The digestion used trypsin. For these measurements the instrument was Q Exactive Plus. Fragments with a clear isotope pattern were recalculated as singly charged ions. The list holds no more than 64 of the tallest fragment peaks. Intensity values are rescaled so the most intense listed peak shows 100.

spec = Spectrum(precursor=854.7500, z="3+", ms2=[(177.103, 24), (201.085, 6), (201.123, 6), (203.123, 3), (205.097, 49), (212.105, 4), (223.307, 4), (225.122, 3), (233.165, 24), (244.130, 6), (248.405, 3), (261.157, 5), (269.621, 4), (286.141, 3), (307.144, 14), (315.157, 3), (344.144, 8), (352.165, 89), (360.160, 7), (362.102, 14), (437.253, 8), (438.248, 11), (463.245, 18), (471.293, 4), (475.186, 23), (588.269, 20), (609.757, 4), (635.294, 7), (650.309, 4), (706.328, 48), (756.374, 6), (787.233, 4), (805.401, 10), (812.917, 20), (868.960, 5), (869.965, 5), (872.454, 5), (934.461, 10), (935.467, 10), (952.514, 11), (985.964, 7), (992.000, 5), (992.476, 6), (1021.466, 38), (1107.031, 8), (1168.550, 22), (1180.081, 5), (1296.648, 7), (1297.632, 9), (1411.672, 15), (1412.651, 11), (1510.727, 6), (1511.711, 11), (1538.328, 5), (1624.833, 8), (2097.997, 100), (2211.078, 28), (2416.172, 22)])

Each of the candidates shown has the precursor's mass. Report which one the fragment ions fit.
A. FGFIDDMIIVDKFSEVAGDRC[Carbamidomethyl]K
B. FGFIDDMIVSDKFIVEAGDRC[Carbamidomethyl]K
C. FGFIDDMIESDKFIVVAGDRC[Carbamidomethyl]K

A, that is, FGFIDDMIIVDKFSEVAGDRC[Carbamidomethyl]K.

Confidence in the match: almost certain, 99%
Fragment matches: 307.144 -> y(2), 463.245 -> y(3), 635.294 -> y(5), 706.328 -> y(6), 805.401 -> y(7), 1021.466 -> y(9), 1168.550 -> y(10), 1296.648 -> y(11), 1411.672 -> y(12), 1510.727 -> y(13), 868.960 -> y(15)++, 934.461 -> y(16)++, 992.000 -> y(17)++, 2097.997 -> y(18), 2211.078 -> y(19), 205.097 -> b(2), 352.165 -> b(3), 2416.172 -> b(21), 177.103 -> a(2), 244.130 -> internal-DK, 344.144 -> internal-IDD, 360.160 -> internal-DMI, 362.102 -> internal-DDM, 475.186 -> internal-IDDM